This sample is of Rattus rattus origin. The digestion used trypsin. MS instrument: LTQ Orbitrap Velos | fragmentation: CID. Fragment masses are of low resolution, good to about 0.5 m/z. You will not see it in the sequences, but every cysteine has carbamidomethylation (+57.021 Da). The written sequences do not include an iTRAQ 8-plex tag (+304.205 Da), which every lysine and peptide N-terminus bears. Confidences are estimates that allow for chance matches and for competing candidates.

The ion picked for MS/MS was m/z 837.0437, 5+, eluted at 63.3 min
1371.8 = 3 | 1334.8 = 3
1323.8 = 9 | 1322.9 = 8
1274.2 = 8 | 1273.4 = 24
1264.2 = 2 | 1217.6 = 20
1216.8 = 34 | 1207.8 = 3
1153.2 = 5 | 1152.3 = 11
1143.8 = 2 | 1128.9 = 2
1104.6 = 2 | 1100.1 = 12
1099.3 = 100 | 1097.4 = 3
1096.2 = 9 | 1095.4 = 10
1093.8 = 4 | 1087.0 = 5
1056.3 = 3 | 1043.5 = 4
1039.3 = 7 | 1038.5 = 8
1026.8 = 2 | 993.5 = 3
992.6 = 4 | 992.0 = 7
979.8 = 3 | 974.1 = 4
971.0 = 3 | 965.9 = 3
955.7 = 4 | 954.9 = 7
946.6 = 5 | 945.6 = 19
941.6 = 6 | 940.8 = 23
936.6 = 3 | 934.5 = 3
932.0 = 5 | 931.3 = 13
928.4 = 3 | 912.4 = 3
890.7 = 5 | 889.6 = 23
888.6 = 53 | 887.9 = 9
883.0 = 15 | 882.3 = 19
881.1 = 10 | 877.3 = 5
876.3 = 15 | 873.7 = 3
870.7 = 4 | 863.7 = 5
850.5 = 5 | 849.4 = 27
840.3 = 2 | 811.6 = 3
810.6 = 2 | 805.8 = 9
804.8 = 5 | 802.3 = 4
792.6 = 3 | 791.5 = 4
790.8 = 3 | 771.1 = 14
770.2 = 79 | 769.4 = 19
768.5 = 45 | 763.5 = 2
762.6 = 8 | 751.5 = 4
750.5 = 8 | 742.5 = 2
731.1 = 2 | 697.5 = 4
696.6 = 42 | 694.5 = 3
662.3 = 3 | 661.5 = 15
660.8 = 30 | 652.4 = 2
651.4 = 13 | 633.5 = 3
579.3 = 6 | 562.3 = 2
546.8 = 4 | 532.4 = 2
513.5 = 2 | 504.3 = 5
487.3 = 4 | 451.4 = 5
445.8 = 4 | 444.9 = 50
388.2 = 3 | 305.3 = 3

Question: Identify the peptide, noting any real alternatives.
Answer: AM(ox)EEM(ox)NGKDLEGENIEIVFAKPPDQK - probable

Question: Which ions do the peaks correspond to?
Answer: y5 2+ 444.9, y1 451.4, y2 579.3, y6 2+ 660.8, y3 694.5, y7 2+ 696.6, y8 2+ 770.2, y4 791.5, y10 2+ 876.3, y5 888.6, y5 13C 889.6, b5 928.4, y11 2+ 940.8, b14 2+ 1095.4, b7 1099.3

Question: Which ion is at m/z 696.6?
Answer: The ion y7 2+ accounts for m/z 696.6: the last 7 residues (AKPPDQK), charge 2+.